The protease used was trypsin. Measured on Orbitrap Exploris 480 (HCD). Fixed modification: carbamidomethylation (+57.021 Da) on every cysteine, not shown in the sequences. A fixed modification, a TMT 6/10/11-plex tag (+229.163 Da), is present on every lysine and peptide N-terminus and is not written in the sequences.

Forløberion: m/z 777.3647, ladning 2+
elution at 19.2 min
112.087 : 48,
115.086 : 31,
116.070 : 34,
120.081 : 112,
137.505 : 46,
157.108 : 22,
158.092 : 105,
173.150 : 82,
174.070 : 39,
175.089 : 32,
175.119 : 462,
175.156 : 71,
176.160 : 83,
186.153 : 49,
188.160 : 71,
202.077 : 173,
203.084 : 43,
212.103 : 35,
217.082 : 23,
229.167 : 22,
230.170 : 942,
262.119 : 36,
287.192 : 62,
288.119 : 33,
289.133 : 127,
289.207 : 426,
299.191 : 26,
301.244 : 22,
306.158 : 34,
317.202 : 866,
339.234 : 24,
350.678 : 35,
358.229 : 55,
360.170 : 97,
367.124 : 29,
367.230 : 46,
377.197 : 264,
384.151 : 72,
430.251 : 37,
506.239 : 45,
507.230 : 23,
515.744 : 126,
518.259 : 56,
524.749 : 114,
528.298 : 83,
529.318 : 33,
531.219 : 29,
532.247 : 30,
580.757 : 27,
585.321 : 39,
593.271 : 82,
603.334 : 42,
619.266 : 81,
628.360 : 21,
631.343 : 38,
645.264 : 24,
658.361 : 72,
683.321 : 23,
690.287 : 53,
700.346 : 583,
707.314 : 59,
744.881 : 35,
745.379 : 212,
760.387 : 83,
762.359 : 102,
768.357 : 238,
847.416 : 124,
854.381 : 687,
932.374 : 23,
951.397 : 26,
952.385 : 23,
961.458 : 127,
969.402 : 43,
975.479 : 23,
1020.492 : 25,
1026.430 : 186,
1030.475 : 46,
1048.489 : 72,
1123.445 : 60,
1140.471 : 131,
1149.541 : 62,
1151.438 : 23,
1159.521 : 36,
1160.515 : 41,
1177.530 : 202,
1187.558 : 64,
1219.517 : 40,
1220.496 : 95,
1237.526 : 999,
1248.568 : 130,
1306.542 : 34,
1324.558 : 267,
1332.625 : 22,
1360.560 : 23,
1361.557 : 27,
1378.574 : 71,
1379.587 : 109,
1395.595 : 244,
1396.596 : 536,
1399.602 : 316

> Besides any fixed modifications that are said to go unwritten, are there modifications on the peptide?
No, there is none to report.

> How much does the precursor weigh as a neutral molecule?
Computed: 1552.715 Da. Method: (m/z − 1.00728) × 2.

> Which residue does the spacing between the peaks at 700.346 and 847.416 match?
A gap of 147.070 fits phenylalanine (F), residue mass 147.068.

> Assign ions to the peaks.
imm(R-NH3) 112.09; imm(F) 120.08; y(1)-H2O 157.11; y(1)-NH3 158.09; internal-AM-CO 175.09; y(1) 175.12; internal-AM 203.08; internal-PN 212.10; internal-SE 217.08; tag ion 230.17; internal-FN 262.12; internal-SEA 288.12; y(2)-NH3 289.13; a(1) 289.21; y(2) 306.16; b(1) 317.20; y(3)-NH3 360.17; y(3) 377.20; internal-PNGD 384.15; y(4) 506.24; b(3) 528.30; internal-PNGDF 531.22; b(4) 585.32; y(5) 593.27; y(11) 2+ 619.27; internal-PNGDFN 645.26; b(5)-NH3 683.32; y(6)-NH3 690.29; b(5) 700.35; y(6) 707.31; precursor-H2O 2+ 768.36; b(6) 847.42; y(7) 854.38; y(8)-H2O 951.40; y(8)-NH3 952.39; b(7) 961.46; y(8) 969.40; a(8) 1020.49; y(9) 1026.43; b(8)-H2O 1030.48; b(8) 1048.49; y(10)-NH3 1123.45; y(10) 1140.47; a(9) 1149.54; b(9)-H2O 1159.52; b(9)-NH3 1160.52; b(9) 1177.53; y(11)-H2O 1219.52; y(11)-NH3 1220.50; y(11) 1237.53; b(10) 1248.57

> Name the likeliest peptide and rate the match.
SPNGDFNSEAMR
Est. probability: 0.99
Other contenders: none

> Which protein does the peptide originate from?
TonB family protein (EU348_01930, A0A411DI79, Chryseobacterium indologenes), residues 238 to 249.